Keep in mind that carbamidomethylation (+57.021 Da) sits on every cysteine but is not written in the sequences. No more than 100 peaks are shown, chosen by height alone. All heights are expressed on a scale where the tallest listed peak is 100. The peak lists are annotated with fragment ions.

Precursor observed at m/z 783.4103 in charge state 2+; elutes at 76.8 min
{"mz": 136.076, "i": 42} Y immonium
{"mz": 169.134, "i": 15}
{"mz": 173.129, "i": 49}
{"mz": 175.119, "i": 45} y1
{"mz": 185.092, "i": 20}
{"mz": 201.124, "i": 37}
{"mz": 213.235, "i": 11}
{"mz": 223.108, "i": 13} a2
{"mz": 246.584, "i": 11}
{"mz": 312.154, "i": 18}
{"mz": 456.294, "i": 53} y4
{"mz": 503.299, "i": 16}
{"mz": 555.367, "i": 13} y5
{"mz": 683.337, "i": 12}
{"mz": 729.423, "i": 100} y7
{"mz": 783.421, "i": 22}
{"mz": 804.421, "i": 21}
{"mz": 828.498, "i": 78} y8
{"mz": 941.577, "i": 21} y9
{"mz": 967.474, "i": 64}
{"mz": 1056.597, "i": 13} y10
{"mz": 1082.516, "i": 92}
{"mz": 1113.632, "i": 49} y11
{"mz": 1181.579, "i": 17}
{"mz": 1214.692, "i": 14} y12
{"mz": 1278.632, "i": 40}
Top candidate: YSTTGDLVSSVPLAR
Posterior probability: 99%
Calculated monoisotopic mass: 1564.8097 Da | Precursor error: -2.3 ppm | Bonds covered: 9 of 14 | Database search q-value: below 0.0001 | Observed mass: 1564.806 Da | Stretches of unproven order: Y1-T3, P12-A14
Further peaks fit a co-eluting peptide: SLSPVDYDSVAASVR, 2+, precursor 783.39. Ions: b2 201.124, y5 503.299, y8 804.421, y10 1082.516, y11 1181.579, y12 1278.632

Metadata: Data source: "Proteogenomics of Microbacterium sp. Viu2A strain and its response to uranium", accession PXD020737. The sample under study is from Microbacterium sp. Sample conditions: strain: Viu2A. Protein digestion was performed with trypsin. Instrument for these spectra: Q Exactive HF.